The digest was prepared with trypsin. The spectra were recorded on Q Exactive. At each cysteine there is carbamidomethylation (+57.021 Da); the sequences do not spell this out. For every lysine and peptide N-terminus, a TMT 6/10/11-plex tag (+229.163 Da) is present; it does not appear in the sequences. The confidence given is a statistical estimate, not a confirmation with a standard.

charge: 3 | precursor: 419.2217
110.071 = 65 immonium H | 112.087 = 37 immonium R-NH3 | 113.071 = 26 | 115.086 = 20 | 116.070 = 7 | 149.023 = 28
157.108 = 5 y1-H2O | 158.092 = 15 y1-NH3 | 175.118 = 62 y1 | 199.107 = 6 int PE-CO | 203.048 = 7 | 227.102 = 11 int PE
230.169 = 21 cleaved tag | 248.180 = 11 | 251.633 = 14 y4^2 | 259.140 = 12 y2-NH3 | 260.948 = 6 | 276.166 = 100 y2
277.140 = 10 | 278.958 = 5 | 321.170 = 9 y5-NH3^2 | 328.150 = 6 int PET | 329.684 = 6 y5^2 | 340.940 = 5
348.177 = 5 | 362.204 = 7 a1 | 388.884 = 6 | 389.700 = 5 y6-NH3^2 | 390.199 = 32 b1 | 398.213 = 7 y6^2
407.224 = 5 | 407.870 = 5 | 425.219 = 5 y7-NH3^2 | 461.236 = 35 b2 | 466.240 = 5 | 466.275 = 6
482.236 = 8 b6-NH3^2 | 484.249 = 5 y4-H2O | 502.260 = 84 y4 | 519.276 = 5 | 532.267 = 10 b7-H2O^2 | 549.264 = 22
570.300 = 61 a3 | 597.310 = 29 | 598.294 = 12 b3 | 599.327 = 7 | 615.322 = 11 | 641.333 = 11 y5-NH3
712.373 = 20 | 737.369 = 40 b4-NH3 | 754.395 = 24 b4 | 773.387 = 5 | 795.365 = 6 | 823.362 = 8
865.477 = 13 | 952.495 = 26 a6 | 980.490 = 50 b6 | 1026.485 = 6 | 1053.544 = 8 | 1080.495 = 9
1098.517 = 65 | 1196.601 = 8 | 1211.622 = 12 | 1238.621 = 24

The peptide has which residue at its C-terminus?
Arginine [R].

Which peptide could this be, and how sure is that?
CAHRPETR
Conf.: 0.99

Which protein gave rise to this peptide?
Uncharacterized protein (NEMVEDRAFT_v1g51828, A7RZN3), residues 5 to 12.

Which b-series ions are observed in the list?
b1, b2, b3, b4 and b6.